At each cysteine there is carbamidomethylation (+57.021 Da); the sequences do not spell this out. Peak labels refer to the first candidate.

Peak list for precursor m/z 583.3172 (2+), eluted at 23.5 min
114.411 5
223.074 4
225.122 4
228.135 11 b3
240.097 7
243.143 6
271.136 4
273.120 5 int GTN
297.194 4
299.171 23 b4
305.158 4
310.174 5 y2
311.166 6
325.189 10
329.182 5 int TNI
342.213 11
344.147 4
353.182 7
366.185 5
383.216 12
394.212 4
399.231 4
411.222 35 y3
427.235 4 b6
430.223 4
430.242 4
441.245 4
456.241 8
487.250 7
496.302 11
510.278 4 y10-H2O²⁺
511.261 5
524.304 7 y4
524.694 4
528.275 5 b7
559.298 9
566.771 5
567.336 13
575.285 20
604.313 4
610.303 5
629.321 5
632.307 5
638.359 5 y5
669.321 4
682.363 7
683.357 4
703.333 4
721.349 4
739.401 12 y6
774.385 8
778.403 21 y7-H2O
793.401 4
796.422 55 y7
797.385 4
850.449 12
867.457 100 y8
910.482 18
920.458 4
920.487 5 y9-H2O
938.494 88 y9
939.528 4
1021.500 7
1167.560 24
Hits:
  GAVAAGTNITYK: 0.99
Chemical formula: C51H84N14O17 | Calculated mass: 1164.6139 Da | Mass error: +5.1 ppm | Intensity explained: 55% | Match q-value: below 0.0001 | Organism: Caulobacter vibrioides | Observed mass: 1164.620 Da | Stretches of unproven order: G1-V3, Y11-K12
Probable second peptide in the scan: EQLDDALAHR (2+, m/z 584.29): 383.216 y3, 496.302 y4, 567.336 y5, 682.363 y6, 797.385 y7

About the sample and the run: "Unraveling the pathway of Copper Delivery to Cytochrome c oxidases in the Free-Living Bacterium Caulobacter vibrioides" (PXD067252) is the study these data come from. The sample was prepared from Caulobacter vibrioides NA1000. Proteolytic enzyme: trypsin. The peptides were measured on timsTOF Pro.